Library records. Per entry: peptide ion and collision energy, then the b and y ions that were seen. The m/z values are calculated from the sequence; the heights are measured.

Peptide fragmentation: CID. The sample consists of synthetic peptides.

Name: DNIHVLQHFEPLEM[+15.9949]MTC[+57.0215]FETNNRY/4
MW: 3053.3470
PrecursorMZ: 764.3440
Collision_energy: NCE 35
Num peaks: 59
334.162 20 y5++
338.182 70 y2
343.161 30 b3
368.858 10 b9+++
398.683 20 y6++
410.719 20 b7++
444.223 10 b11+++
452.225 170 y3
472.217 100 y7++
479.249 30 b8++
480.220 40 b4
481.917 20 b12+++
524.932 20 b13+++
552.783 140 b9++
566.268 310 y4
573.943 380 b14+++
579.289 40 b5
602.756 80 y9++
617.304 340 b10++
651.306 450 b16+++
665.831 90 b11++
667.316 470 y5
668.276 490 y10++
692.373 80 b6
704.650 140 b17+++
722.373 170 b12++
741.794 100 y11++
745.648 70 y17+++
753.673 100 b18+++
786.894 260 b13++
788.334 40 y18+++
796.358 430 y6
806.315 30 y12++
820.431 70 b7
826.029 30 y19+++
830.369 380 b20+++
860.412 719 b14++
862.857 160 y13++
868.384 120 b21+++
904.738 50 y21+++
906.398 140 b22+++
911.384 50 y14++
925.932 390 b15++
942.433 30 y22+++
943.427 310 y7
957.490 60 b8
958.432 999 b23+++
976.456 370 b16++
980.447 20 y23+++
1049.439 30 y16++
1056.471 559 b17++
1103.458 160 y8
1104.558 110 b9
1117.969 10 y17++
1130.005 160 b18++
1194.526 90 b19++
1204.505 30 y9
1233.601 70 b10
1245.050 10 b20++

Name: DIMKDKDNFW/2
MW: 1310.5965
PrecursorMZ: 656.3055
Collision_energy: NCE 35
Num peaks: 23
205.097 110 y1
229.118 240 b2
352.166 210 y2
360.159 80 b3
412.682 20 y6++
423.705 10 b7++
466.208 90 y3
476.730 110 y7++
480.726 30 b8++
488.254 70 b4
542.250 999 y8++
554.261 280 b9++
581.235 30 y4
598.792 559 y9++
603.281 260 b5
709.330 160 y5
731.376 190 b6
824.357 599 y6
846.403 240 b7
952.452 480 y7
960.445 200 b8
1083.493 300 y8
1107.514 250 b9

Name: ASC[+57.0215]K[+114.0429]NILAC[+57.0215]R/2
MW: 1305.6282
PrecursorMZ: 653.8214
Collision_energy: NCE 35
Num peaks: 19
319.107 20 b3
335.150 380 y2
406.187 999 y3
486.750 20 b8++
494.771 50 y7++
519.271 899 y4
561.245 130 b4
566.766 270 b9++
574.787 799 y8++
618.303 250 y9++
632.355 250 y5
675.288 60 b5
746.398 480 y6
788.372 390 b6
901.456 509 b7
972.493 210 b8
988.536 180 y7
1132.524 150 b9
1148.566 10 y8

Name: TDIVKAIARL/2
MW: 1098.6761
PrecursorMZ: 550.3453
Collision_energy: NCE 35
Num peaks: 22
217.082 90 b2
279.168 30 b5++
288.203 50 y2
314.687 20 b6++
330.166 430 b3
336.232 140 y6++
359.240 160 y3
385.766 190 y7++
429.234 170 b4
442.308 649 y8++
472.324 380 y4
484.798 599 b9++
499.821 110 y9++
543.361 689 y5
557.329 20 b5
628.366 140 b6
671.456 999 y6
741.451 90 b7
770.525 500 y7
812.488 30 b8
883.609 50 y8
968.589 70 b9

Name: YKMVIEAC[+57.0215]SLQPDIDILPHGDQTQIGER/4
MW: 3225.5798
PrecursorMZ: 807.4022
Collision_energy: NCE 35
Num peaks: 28
522.274 20 b4
598.296 10 b10++
619.300 40 y11++
635.359 500 b5
662.325 80 b11++
675.842 40 y12++
678.008 20 y18+++
732.384 40 y13++
744.713 10 y20+++
764.401 30 b6
789.897 90 y14++
798.057 30 y21+++
835.438 20 b7
846.439 60 y15++
882.421 10 b15++
902.445 20 y24+++
903.953 40 y16++
952.479 999 y17++
995.469 20 b8
1016.508 80 y18++
1021.846 10 y27+++
1073.050 30 y19++
1082.501 20 b9
1116.566 20 y20++
1195.585 30 b10
1196.582 30 y21++
1237.592 20 y11
1323.644 60 b11

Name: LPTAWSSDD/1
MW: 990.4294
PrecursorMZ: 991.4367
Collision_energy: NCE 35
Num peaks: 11
312.192 30 b3
383.229 50 b4
423.136 40 y4
569.308 519 b5
609.215 250 y5
656.340 280 b6
680.252 150 y6
743.372 120 b7
781.300 110 y7
858.399 999 b8
878.353 280 y8

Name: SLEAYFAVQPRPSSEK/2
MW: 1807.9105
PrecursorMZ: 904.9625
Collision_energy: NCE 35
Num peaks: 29
330.166 20 b3
401.203 60 b4
547.272 90 y5
564.266 70 b5
623.333 50 y11++
680.356 10 b12++
703.373 30 y6
704.865 110 y12++
711.335 50 b6
740.383 190 y13++
782.372 150 b7
800.426 999 y7
804.904 150 y14++
831.910 20 b15++
861.446 40 y15++
881.440 130 b8
928.485 450 y8
1009.499 60 b9
1027.553 320 y9
1098.590 400 y10
1106.552 10 b10
1245.659 430 y11
1262.653 130 b11
1408.722 120 y12
1446.738 20 b13
1479.759 50 y13
1533.770 10 b14
1608.802 20 y14
1662.812 60 b15

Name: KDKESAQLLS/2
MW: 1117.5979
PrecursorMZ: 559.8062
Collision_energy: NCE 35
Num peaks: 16
219.134 50 y2
244.129 40 b2
332.218 10 y3
372.224 30 b3
394.201 20 b7++
450.743 340 b8++
460.277 20 y4
501.267 60 b4
507.285 999 b9++
531.314 30 y5
588.299 30 b5
659.336 60 b6
787.394 130 b7
875.483 30 y8
900.479 190 b8
990.510 60 y9